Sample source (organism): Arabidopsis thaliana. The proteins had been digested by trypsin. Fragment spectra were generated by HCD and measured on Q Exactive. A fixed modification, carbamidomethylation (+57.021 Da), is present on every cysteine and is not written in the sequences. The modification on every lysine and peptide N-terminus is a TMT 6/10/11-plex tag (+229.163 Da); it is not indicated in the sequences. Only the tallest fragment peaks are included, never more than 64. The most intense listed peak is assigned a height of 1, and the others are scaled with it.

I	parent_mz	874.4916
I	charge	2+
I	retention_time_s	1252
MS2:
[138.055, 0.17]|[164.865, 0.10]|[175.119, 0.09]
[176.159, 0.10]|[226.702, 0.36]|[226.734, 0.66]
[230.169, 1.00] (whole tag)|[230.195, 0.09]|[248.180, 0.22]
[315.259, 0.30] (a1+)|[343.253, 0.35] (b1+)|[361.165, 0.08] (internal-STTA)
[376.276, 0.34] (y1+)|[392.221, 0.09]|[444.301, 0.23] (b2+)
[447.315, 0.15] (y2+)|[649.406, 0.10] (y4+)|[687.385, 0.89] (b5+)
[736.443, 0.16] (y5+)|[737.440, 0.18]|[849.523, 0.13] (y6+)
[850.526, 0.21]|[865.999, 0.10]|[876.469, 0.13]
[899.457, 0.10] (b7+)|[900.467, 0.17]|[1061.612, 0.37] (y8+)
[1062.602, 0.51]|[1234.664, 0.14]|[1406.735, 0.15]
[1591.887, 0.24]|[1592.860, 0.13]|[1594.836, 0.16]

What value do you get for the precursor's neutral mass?
Result 1746.969 Da; calc: (m/z − 1.00728) × 2.

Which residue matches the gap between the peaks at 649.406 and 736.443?
With a residue mass of 87.032, serine (S) matches the gap of 87.037.

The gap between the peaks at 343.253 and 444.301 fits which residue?
Delta = 101.048; match: threonine (T) (residue mass 101.048).

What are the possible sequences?
ITAGDPDLSTTAK - confident

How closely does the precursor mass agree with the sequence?
We calculate m/z 874.4957, so the error is -4.7 ppm.